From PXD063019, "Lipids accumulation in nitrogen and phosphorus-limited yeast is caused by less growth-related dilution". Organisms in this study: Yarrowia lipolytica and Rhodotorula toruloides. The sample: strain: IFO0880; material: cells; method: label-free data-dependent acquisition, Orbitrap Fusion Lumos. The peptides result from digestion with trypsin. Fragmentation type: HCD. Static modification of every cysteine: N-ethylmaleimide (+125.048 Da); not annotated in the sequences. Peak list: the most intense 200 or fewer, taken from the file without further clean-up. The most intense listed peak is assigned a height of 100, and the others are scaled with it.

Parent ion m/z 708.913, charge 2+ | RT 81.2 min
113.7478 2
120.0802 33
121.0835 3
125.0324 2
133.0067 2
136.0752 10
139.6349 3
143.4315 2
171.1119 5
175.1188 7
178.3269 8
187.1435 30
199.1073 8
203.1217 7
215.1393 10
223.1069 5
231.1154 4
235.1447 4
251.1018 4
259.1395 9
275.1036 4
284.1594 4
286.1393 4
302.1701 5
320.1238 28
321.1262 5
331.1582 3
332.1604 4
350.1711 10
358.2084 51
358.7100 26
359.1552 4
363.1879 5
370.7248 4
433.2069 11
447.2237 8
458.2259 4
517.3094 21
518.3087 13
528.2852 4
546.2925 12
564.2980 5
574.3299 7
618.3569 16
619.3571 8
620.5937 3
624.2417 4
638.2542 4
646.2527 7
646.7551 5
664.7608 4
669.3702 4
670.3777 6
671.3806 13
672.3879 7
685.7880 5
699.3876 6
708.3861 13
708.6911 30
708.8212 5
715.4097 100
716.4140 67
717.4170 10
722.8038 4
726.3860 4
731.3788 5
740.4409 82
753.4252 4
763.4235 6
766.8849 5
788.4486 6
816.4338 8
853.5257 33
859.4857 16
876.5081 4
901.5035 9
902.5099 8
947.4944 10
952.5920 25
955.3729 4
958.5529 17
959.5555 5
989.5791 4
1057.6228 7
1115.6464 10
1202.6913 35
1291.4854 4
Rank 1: TISYVLPALNGLR - very high, 99%
Mods: none
Backbone bonds with an ion: 7 of 12
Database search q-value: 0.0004
Precursor neutral mass: 1415.811 Da
Residues the ladder does not order: T1-I2, P7-L9, N10-L12
Fragment assignments:
imm Y 136.08
y1 175.12
a2 187.14
b2 215.14
b3-H2O 284.16
b3 302.17
int. SYV-H2O 332.16
int. SYV 350.17
y7++ 370.72
b4-H2O 447.22
b5-H2O 546.29
b5 564.30
y7 740.44
y8 853.53
y9 952.59
b9 958.55
b9 isotope 959.56
y10 1115.65
y11 1202.69
Probably co-isolated: ATGEVVAVNVISEK, 2+, precursor 708.39. Ions: b4 359.16, y3 363.19, b5 458.23, y7 788.45, y8 859.49, y10 1057.62